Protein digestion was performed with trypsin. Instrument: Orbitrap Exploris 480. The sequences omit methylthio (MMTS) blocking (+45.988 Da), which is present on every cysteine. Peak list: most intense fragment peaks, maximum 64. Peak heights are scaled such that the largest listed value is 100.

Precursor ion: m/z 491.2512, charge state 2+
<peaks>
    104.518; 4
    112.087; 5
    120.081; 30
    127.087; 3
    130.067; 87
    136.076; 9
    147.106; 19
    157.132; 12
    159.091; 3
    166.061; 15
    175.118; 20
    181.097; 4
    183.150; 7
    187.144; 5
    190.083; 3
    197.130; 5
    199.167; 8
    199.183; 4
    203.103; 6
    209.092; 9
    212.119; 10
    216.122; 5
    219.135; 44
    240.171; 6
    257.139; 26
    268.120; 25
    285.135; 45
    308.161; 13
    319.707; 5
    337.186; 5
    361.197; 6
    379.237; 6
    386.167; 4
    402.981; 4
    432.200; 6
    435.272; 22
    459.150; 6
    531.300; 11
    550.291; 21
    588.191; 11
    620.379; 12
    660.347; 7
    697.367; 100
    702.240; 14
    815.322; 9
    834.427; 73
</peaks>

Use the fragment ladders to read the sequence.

A neutral mass of 980.488 Da follows from the precursor at m/z 491.2512 with charge 2+.

Take water plus a proton (19.018) as the start and read the y series from the C-terminus:
y1 175.118: +156.100 = R
y3 435.272: +260.154 = a gap that may be F + L/I (this step gives no order)
y5 697.367: +262.095 = a gap that may be C(+45.99) + L/I, or D + F, or M + M (this step gives no order)
y6 834.427: +137.060 = H
Interval from the last y ion to the full peptide (MH+): 147.07 = F

Stepping through the b ions from the N-terminus, beginning from a proton (1.007):
b2 285.135: +284.128 = a gap that may be F + H (this step gives no order)
b3 432.200: +147.065 = F

Between the cleavages of b 432.200 and y 435.272, by the precursor mass: 115.03 = D

What the steps support is FHFD{260.154}R; they leave the rest open.

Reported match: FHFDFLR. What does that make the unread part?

260.154 Da is FL, whose residues add up to 260.152.
Whole peptide: calculated 980.487 Da, measured 980.488.

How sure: 98%
Peaks accounted for: 112.087 -> imm. R-NH3 | 120.081 -> imm. F | 175.118 -> y1 | 257.139 -> a2 | 285.135 -> b2 | 432.200 -> b3 | 435.272 -> y3 | 697.367 -> y5 | 834.427 -> y6